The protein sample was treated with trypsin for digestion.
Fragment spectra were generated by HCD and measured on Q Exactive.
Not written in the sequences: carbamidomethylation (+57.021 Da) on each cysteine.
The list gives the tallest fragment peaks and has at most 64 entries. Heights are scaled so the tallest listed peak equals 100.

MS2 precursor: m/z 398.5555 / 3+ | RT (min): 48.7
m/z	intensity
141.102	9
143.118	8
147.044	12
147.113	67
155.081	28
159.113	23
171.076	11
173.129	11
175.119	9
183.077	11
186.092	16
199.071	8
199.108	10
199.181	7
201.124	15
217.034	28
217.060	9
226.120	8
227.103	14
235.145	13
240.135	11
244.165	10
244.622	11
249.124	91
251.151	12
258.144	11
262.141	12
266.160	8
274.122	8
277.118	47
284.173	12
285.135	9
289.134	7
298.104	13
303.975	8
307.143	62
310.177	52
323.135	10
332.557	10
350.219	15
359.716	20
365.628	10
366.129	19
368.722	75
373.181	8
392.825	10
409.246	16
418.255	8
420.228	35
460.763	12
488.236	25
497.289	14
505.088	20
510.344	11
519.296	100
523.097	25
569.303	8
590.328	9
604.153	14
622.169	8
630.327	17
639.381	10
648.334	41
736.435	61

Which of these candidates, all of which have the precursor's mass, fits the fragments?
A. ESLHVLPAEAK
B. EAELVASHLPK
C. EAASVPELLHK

Choice C, EAASVPELLHK. Count of matched b and y ions: 2 for A, 3 for B and 8 for C.

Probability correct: 0.99
Explained peaks: y6++ 368.722 | y1 147.113 | y6 736.435 | y6-H2O++ 359.716 | y7-H2O++ 409.246 | y9++ 497.289 | y2 284.173 | internal ASV 258.144 | internal ASV-H2O 240.135 | b2-H2O 183.077 | y4 510.344 | y5 639.381 | internal PELLH 590.328 | y2-H2O 266.160 | y7++ 418.255